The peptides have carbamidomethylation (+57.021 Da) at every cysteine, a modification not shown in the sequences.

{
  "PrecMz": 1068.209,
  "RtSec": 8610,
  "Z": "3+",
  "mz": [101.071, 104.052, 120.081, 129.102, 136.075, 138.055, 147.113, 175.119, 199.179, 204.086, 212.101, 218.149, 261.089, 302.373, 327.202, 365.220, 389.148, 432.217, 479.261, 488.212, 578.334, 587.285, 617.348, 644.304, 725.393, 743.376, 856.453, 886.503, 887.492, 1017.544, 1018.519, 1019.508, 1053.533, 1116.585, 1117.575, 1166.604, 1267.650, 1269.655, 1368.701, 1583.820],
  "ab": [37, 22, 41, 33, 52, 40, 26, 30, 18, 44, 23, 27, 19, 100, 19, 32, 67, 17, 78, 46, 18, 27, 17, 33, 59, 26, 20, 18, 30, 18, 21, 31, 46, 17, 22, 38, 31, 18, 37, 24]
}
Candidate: MEQVVGVLGIEDYSVSQTTLDNVFVNFAK, 99%
Mods: none | Molecular formula: C143H224N34O47S | Calculated monoisotopic mass: 3201.5904 Da | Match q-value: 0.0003 | From protein: ATP-binding cassette sub-family A member 2 (Abca2, P41234) | Position in protein: 2335-2363 | Organism: Mus musculus | Stretches of unproven order: M1-E2, G9-V15, S16-Q17, D21-V23
Fragment ions: 147.113 (y1+), 218.149 (y2+), 365.220 (y3+), 479.261 (y4+), 578.334 (y5+), 725.393 (y6+), 1053.533 (y9+), 1166.604 (y10+), 1267.650 (y11+), 1368.701 (y12+), 1583.820 (y14+), 261.089 (b2+), 389.148 (b3+), 488.212 (b4+), 587.285 (b5+), 644.304 (b6+), 743.376 (b7+), 856.453 (b8+), 129.102 (y1-H2O+), 327.202 (internal QVV), 432.217 (internal VNFA), 101.071 (imm(Q)), 104.052 (imm(M)), 120.081 (imm(F)), 136.075 (imm(Y))

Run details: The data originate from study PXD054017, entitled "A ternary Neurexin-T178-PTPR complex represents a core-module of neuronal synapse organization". Species listed for the study: Mus musculus and Rattus norvegicus. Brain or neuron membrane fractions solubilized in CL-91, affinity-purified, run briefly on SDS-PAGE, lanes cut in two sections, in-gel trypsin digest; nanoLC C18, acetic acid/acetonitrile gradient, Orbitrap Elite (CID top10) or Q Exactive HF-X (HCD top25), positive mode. Conditions of this sample: material: brain membrane fraction; treatment: none (input membranes); method: Q Exactive HF-X, HCD top25. The proteins were cleaved with trypsin. Fragmentation was done with HCD.